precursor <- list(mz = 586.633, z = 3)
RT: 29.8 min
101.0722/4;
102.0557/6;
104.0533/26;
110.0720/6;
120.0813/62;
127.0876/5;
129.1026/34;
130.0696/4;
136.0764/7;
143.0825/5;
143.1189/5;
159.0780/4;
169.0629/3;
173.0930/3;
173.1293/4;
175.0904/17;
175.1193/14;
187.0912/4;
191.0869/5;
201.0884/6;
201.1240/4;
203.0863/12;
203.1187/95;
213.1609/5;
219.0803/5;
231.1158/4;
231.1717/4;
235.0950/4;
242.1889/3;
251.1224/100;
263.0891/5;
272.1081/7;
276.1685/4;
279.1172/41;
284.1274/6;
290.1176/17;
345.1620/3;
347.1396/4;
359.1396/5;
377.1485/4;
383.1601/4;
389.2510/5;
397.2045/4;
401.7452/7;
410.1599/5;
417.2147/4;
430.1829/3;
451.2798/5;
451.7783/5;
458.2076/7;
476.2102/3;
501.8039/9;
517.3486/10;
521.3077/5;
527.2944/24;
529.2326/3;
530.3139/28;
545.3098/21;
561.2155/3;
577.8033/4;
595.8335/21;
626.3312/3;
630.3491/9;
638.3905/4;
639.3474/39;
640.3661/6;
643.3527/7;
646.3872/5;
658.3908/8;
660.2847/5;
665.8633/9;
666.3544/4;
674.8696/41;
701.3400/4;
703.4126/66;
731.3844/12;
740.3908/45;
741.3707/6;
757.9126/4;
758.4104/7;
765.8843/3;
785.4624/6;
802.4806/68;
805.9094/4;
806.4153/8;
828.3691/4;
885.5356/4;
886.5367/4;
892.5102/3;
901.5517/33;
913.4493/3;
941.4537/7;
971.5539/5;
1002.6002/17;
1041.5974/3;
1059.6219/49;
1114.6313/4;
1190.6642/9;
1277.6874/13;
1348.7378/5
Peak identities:
| m/z | ion |
|---|---|
| 175.1193 | y1 +R |
| 276.1685 | y2 +T |
| 389.2510 | y3 +I |
| 517.3486 | y4 +K |
| 646.3872 | y5 +E |
| 703.4126 | y6 +G |
| 802.4806 | y7 +V |
| 401.7452 | y7 2+ |
| 901.5517 | y8 +V |
| 451.2798 | y8 2+ |
| 1002.6002 | y9 +T |
| 501.8039 | y9 2+ |
| 1059.6219 | y10 +G |
| 530.3139 | y10 2+ |
| 1190.6642 | y11 +M |
| 595.8335 | y11 2+ |
| 1277.6874 | y12 +S |
| 639.3474 | y12 2+ |
| 1348.7378 | y13 +A |
| 674.8696 | y13 2+ |
| 740.3908 | y14 2+ +M |
| 805.9094 | y15 2+ +M |
| 279.1172 | b2 +FM |
| 410.1599 | b3 +M |
| 785.4624 | y7-NH3 |
| 521.3077 | y10-H2O 2+ |
| 630.3491 | y12-H2O 2+ |
| 665.8633 | y13-H2O 2+ |
| 666.3544 | y13-NH3 2+ |
| 731.3844 | y14-H2O 2+ |
| 251.1224 | a2 |
| 159.0780 | AS internal |
| 173.1293 | TV-CO internal |
| 175.0904 | MA-CO internal |
| 191.0869 | SM-CO internal |
| 201.1240 | TV internal |
| 203.0863 | MA internal |
| 219.0803 | SM internal |
| 235.0950 | MM-CO internal |
| 242.1889 | KI internal |
| 263.0891 | MM internal |
| 272.1081 | MAS-H2O internal |
| 290.1176 | MAS internal |
| 347.1396 | ASMG internal |
| 377.1485 | SMGT internal |
| 102.0557 | imm(E) |
| 104.0533 | imm(M) |
| 120.0813 | imm(F) |
| 451.7783 | y8 2+ 13C |
Shortlist:
- FMMASMGTVVGEKITR	99%
Bonds covered: 15 of 15
Neutral mass: 1756.877 Da
Residues whose order the peaks leave open: none

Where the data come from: The sample is from Desulfofundulus sp. TPOSR. Sample conditions: strain: TPOSR (DSM 110707); genome: GCF_011393055.1; material: cells; treatment: lactate (20 mM) as electron donor; time: mid-exponential phase. Digestion: trypsin. The spectra come from Orbitrap Exploris 480, and fragmentation was by HCD.